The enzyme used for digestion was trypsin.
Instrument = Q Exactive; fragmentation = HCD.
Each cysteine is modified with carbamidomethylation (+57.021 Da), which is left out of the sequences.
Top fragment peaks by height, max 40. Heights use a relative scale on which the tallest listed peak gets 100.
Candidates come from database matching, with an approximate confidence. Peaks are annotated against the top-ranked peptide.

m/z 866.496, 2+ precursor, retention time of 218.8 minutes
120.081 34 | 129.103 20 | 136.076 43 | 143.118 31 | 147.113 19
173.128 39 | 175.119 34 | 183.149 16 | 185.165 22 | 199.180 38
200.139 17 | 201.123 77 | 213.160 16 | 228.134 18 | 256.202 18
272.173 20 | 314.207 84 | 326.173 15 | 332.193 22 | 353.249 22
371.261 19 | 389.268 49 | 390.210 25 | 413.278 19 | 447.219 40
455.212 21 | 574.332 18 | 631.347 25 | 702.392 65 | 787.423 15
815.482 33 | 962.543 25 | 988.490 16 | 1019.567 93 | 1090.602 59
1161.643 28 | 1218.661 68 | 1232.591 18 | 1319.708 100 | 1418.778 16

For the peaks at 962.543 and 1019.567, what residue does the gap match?
That is a gap of 57.024, so it matches glycine (G) (residue mass 57.021).

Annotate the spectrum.
m/z 175.119: y1 +R
m/z 390.210: y3 +SQ
m/z 574.332: y5 +AL
m/z 702.392: y7 +GA
m/z 815.482: y8 +I
m/z 962.543: y9 +F
m/z 1019.567: y10 +G
m/z 1090.602: y11 +A
m/z 1161.643: y12 +A
m/z 1218.661: y13 +G
m/z 1319.708: y14 +T
m/z 1418.778: y15 +V
m/z 201.123: b2 +TV
m/z 314.207: b3 +L
m/z 413.278: b4 +V
m/z 173.128: a2
m/z 185.165: int(VL-CO)
m/z 213.160: int(VL)
m/z 120.081: F immonium

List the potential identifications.
  TVLVTGAAGFIGAALSQR (99%)

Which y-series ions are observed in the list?
y1, y3, y5, y7, y8, y9, y10, y11, y12, y13, y14 and y15.

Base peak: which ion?
m/z 1319.708 = y14; the last 14 residues (TGAAGFIGAALSQR), charge 1+.

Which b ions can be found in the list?
b2, b3 and b4.